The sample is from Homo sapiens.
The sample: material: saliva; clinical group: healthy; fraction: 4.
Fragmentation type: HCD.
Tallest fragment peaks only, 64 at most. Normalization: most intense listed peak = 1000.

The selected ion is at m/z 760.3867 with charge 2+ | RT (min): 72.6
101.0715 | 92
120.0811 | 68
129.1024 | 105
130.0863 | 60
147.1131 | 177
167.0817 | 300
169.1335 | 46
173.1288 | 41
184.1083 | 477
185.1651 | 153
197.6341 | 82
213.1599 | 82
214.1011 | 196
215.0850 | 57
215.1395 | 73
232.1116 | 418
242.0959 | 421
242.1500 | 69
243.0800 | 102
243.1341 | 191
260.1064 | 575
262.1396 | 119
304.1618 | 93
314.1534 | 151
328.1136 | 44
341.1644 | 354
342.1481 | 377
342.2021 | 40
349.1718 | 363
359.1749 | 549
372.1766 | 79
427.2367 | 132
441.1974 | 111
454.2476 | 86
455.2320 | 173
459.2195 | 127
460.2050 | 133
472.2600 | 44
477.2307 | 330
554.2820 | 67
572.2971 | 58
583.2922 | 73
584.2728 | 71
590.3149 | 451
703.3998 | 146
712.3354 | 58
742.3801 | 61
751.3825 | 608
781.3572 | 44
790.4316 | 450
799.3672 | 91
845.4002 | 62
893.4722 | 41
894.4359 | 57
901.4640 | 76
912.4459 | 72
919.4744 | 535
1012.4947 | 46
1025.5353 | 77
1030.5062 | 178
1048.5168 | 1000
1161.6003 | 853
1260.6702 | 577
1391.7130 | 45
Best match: QMVIEESILQSDK, probability 0.99
Chemical formula: C64H110N16O24S
Precursor mass error: -0.7 ppm
Bond coverage: 12 of 12
Source protein: Guanylate-binding protein 6 (GBP6, Q6ZN66)
Position in protein: 467-479
Observed mass: 1518.759 Da
Residues the ladder does not order: none
Peak annotations:
* 101.0715 = a1
* 129.1024 = y1-H2O
* 130.0863 = y1-NH3
* 147.1131 = y1
* 185.1651 = internal VI-CO
* 213.1599 = internal VI
* 215.1395 = internal IE-CO
* 232.1116 = a2
* 242.0959 = b2-H2O
* 242.1500 = internal LQ
* 243.0800 = b2-NH3
* 243.1341 = internal IE
* 260.1064 = b2
* 262.1396 = y2
* 341.1644 = b3-H2O
* 342.1481 = b3-NH3
* 342.2021 = internal VIE
* 349.1718 = y3
* 359.1749 = b3
* 372.1766 = internal IEE
* 454.2476 = b4-H2O
* 455.2320 = b4-NH3
* 459.2195 = y4-H2O
* 460.2050 = y4-NH3
* 472.2600 = b4
* 477.2307 = y4
* 583.2922 = b5-H2O
* 584.2728 = b5-NH3
* 590.3149 = y5
* 703.3998 = y6
* 712.3354 = b6-H2O
* 751.3825 = precursor-H2O++
* 790.4316 = y7
* 799.3672 = b7-H2O
* 901.4640 = y8-H2O
* 912.4459 = b8-H2O
* 919.4744 = y8
* 1025.5353 = b9-H2O
* 1030.5062 = y9-H2O
* 1048.5168 = y9
* 1161.6003 = y10
* 1260.6702 = y11
* 1391.7130 = y12